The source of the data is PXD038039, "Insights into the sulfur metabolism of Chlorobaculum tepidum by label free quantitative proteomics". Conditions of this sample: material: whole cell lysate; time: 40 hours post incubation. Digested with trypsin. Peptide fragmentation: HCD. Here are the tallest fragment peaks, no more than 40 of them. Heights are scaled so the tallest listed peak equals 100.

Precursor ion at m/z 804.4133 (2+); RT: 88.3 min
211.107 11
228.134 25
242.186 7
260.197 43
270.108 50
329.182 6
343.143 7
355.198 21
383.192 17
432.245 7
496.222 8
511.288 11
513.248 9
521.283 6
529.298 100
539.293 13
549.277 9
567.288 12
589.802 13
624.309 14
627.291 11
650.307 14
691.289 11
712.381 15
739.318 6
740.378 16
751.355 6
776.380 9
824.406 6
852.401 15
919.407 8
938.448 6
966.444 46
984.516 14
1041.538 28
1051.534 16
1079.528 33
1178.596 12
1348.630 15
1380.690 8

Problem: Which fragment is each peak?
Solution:
- 260.197: y(2) +LK
- 432.245: y(4) +GD
- 529.298: y(5) +P
- 984.516: y(9)
- 1041.538: y(10) +G
- 1178.596: y(11) +H
- 589.802: y(11)(2+)
- 1380.690: y(13) +TT
- 228.134: b(2) +VQ
- 329.182: b(3) +T
- 567.288: b(5) +TH
- 624.309: b(6) +G
- 852.401: b(8) +PM
- 966.444: b(9) +N
- 1079.528: b(10) +I
- 1348.630: b(13) +PGD
- 242.186: y(2)-H2O
- 511.288: y(5)-H2O
- 211.107: b(2)-NH3
- 549.277: b(5)-H2O
- 539.293: a(5)
- 824.406: a(8)
- 938.448: a(9)
- 1051.534: a(10)
- 270.108: internal-PGD
- 343.143: internal-PMN
- 383.192: internal-IPGD

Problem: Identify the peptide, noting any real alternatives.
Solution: VQTTHGPMNIPGDLK (99%)